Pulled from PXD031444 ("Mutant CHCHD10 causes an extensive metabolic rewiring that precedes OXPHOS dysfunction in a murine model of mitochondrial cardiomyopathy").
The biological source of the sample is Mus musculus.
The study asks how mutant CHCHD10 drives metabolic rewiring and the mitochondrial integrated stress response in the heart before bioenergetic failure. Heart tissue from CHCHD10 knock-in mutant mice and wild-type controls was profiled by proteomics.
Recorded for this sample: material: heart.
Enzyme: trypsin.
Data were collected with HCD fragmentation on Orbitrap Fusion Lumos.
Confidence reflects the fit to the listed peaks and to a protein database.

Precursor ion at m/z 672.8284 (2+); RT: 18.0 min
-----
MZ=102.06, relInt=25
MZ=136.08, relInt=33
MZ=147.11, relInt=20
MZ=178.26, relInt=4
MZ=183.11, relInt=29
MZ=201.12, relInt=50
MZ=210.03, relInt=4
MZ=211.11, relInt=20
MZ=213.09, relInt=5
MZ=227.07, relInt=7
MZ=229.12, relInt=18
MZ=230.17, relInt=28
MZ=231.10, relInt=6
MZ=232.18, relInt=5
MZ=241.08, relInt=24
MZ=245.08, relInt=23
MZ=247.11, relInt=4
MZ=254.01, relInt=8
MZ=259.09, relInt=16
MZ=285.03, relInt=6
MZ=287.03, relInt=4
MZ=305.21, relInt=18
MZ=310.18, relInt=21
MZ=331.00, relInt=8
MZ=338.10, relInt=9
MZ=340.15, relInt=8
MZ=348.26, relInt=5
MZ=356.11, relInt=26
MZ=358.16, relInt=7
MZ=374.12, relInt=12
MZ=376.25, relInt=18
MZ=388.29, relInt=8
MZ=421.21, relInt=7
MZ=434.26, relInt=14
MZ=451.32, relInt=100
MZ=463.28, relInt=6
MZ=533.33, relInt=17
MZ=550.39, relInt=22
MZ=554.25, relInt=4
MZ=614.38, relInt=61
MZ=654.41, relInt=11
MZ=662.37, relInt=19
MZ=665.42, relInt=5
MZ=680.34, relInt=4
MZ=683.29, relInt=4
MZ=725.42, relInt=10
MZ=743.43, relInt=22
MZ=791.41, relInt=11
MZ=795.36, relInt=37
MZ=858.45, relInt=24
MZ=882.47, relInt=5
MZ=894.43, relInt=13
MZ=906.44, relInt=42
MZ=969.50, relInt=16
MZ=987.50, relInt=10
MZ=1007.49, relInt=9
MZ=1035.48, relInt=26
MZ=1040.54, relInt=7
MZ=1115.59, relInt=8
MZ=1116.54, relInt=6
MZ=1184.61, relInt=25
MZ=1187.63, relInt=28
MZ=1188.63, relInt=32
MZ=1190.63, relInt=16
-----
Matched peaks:
  102.06 a1+
  136.08 imm(Y)
  201.12 a2+
  211.11 b2-H2O+
  229.12 b2+
  305.21 cleaved tag
  340.15 b3-H2O+
  356.11 internal EED-H2O
  358.16 b3+
  374.12 internal EED
  451.32 y1+
  614.38 y2+
  725.42 y3-H2O+
  743.43 y3+
  858.45 y4+
  987.50 y5+
  1116.54 y6+
Interpretation: EVEEDEYK(tmtpro) - near certain
Modified residues: a TMTpro tag on K8 | Calculated monoisotopic mass: 1343.6417 Da | Intensity explained: 41% | Bonds covered: 6 of 7 | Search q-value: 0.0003 | Protein's organism: Mus musculus | Neutral mass: 1343.642 Da